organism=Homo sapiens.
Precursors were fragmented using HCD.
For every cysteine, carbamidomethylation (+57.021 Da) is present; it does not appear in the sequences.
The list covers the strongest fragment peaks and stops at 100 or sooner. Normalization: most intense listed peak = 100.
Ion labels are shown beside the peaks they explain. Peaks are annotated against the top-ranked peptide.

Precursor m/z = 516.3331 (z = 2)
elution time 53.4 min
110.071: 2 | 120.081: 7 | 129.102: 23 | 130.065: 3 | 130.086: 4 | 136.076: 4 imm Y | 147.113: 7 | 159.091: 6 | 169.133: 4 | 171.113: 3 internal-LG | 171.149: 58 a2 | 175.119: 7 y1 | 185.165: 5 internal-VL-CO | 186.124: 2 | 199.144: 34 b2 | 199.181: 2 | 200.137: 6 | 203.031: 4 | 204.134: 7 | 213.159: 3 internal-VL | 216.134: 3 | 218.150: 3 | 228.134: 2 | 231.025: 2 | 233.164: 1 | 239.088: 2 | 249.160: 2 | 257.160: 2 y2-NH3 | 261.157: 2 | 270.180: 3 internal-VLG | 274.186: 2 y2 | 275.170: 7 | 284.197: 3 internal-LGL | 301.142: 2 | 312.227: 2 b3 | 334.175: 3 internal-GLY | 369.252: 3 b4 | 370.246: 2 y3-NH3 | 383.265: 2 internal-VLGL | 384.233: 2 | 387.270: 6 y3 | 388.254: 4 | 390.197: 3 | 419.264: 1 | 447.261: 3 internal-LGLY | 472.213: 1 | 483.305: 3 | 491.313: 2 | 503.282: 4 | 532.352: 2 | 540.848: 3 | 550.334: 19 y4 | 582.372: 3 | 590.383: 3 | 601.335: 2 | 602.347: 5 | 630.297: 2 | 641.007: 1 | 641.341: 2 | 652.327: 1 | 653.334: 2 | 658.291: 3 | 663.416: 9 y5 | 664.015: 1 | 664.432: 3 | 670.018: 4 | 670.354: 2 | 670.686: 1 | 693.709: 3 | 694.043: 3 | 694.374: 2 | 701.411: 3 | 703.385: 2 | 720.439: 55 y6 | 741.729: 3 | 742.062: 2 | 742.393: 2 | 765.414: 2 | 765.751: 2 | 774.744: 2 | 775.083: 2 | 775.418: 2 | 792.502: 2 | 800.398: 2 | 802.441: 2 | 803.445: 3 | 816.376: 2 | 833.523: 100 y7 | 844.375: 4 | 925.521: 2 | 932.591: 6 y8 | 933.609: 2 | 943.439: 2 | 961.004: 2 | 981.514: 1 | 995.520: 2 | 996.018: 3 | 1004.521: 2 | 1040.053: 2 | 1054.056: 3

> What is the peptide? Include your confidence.
1. VVLGLYIVR [99%]

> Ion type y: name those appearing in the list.
y1, y2, y3, y4, y5, y6, y7 and y8.

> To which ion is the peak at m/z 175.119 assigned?
The peak at m/z 175.119 is assigned to y1, which represents the last residue (R), charge 1+.

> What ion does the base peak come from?
m/z 833.523 represents y7, namely the last 7 residues (LGLYIVR), charge 1+.